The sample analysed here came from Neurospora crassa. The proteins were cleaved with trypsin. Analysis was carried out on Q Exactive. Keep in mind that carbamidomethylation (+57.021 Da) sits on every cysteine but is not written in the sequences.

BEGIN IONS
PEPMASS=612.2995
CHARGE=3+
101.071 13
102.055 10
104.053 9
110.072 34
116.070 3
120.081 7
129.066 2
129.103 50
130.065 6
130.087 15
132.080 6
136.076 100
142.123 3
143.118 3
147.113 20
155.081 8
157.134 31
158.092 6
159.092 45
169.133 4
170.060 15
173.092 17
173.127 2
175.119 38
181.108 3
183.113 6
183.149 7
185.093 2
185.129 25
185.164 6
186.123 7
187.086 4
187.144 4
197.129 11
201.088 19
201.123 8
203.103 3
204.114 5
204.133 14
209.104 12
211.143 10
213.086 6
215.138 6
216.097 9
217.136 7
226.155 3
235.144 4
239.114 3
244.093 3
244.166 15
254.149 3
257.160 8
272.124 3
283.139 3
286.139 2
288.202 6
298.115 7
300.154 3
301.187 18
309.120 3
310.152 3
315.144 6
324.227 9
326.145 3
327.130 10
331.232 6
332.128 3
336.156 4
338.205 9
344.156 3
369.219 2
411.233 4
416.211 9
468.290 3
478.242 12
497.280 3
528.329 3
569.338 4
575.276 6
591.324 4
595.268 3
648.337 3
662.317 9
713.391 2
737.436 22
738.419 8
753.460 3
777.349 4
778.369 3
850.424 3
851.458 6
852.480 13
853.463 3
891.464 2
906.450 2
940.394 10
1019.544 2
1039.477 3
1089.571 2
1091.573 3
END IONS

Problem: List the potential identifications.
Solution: WQQSQYYNPATHALK, secure, 99%

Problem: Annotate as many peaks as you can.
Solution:
136.08,imm(Y)
129.10,y1-H2O
159.09,imm(W)
110.07,imm(H)
737.44,y7
147.11,y1
130.09,y1-NH3
101.07,imm(Q)
478.24,internal-PATHA
298.12,b2-NH3
315.14,b2
851.46,y8
331.23,y3
569.34,y5
591.32,internal-PATHAL
283.14,internal-NPA
344.16,internal-QQS
326.15,internal-QQS-H2O
468.29,y4
310.15,internal-ATH
369.22,y7^2

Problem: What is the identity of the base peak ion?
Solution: Peak m/z 136.076 -> imm(Y): the immonium ion of tyrosine.

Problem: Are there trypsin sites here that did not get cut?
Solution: Zero missed sites.

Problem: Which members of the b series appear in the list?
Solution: b2.

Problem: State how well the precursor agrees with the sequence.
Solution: The calculated value is m/z 612.3006, and the resulting error is -1.7 ppm.